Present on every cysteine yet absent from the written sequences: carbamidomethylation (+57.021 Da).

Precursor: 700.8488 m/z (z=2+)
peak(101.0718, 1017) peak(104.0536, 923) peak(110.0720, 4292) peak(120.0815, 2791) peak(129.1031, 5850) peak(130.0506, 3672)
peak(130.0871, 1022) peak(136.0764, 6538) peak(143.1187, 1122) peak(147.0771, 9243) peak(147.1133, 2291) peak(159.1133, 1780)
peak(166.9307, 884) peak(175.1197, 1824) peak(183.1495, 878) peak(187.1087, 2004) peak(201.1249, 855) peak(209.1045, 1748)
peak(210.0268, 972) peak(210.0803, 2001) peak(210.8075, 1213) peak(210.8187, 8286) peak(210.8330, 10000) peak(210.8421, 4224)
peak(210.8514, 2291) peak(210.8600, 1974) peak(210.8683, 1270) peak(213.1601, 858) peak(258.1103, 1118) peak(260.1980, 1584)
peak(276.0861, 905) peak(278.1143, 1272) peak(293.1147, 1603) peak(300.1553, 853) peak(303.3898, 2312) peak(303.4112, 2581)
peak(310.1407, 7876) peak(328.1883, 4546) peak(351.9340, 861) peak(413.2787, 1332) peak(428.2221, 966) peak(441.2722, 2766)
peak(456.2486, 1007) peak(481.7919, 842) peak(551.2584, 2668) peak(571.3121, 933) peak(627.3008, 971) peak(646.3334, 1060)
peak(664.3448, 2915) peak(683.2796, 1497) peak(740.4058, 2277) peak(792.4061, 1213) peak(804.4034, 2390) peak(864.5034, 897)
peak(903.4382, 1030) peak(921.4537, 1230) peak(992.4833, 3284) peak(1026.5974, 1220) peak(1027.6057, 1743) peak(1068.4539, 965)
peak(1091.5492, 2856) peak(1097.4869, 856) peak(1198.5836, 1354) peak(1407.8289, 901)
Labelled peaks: 147.08 y_1 +Q, 310.14 y_2 +Y, 551.26 b_5, 664.34 b_6 +I, 792.41 b_7 +Q, 921.45 b_8 +E, 992.48 b_9 +A, 1091.55 b_10 +V, 130.05 y_1-NH3, 293.11 y_2-NH3, 646.33 b_6-H2O, 903.44 b_8-H2O, 300.16 int. EAV, 101.07 immonium Q, 110.07 immonium H, 136.08 immonium Y
Ranking:
1. EHANVIQEAVYQ 0.80
2. HEANVIQEAVYQ 0.15
The order of two neighbouring residues is in doubt.

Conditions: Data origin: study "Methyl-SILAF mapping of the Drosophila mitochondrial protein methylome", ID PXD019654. The analysed material came from Drosophila melanogaster. The protease used was trypsin. Fragmentation was carried out by HCD.